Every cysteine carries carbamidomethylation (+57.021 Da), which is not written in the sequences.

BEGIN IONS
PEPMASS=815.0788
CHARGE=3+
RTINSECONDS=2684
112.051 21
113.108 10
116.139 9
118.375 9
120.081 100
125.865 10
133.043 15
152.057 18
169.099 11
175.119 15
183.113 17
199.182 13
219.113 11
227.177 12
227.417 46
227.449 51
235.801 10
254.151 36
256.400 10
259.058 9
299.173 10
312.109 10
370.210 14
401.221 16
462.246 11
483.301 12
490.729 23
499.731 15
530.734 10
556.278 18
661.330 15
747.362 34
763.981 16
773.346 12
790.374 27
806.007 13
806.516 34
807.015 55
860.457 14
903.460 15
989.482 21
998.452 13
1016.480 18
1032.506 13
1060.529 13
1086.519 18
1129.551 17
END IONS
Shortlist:
#1 IIANALSSEPACLAEIEEDK[Carbamyl]AR	less likely, 35%
Observed mass: 2442.215 Da
Marked peaks: 175.12 (y(1)) | 661.33 (y(5)) | 790.37 (y(6)) | 903.46 (y(7)) | 1032.51 (y(8)) | 1016.48 (y(18)^2) | 227.18 (b(2)) | 483.30 (b(5)) | 773.35 (y(6)-17) | 1086.52 (y(9)-17) | 199.18 (a(2)) | 133.04 (imm(C(cam)))

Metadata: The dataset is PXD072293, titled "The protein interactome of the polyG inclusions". Organism: Homo sapiens. The study identifies proteins associated with polyG intranuclear inclusions, relevant to neuronal intranuclear inclusion disease. HEK293T cells expressing nuclear-localized polyG–EGFP were lysed and the inclusions were purified by differential centrifugation and high-salt and sarcosyl washes, then analysed by proteomics. Sample conditions: strain: HEK293T; material: cells; genotype: nuclear polyG-EGFP overexpression; treatment: transfection with polyG-EGFP plasmid; time: 48 hours post transfection; extract: purified sarcosyl-insoluble inclusion fraction. The proteins were cleaved with trypsin. These are HCD spectra acquired on timsTOF Pro.